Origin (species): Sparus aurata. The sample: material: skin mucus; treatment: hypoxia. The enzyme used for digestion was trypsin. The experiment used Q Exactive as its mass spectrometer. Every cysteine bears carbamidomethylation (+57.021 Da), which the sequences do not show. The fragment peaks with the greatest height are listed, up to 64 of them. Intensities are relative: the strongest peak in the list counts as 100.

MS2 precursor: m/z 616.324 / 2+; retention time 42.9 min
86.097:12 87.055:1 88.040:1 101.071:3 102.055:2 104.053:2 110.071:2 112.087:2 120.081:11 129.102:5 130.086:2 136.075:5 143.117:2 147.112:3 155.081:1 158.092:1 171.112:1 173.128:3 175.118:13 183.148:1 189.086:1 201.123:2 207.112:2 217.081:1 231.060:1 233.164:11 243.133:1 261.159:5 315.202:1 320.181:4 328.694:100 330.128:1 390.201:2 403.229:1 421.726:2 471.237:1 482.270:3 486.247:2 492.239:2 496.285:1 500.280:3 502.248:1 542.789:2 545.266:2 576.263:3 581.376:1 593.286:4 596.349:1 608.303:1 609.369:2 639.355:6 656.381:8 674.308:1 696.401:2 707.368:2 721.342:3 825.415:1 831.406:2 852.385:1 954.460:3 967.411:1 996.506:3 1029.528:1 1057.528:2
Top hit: FLEADPRVER (prob. 99%)
Monoisotopic mass: 1230.6357 Da
Matched intensity: 72%
Bonds covered: 6 of 9
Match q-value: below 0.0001
Protein's organism: Sparus aurata
Order not fixed by the main ion series: A4-D5, P6-R7, V8-E9
Fragment matches: imm L/I 86.097, imm D 88.040, imm E 102.055, imm R-NH3 112.087, imm F 120.081, y(1)-NH3 158.092, y(1) 175.118, a(2) 233.164, int LE 243.133, b(2) 261.159, y(5)-NH3 2+ 320.181, y(5) 2+ 328.694, b(3) 390.201, y(3) 403.229, y(7) 2+ 421.726, int PRVE 482.270, y(8) 2+ 486.247, y(9) 2+ 542.789, b(5) 576.263, y(5)-NH3 639.355, y(5) 656.381, y(7)-NH3 825.415, y(8)-NH3 954.460, a(9) 1029.528, b(9) 1057.528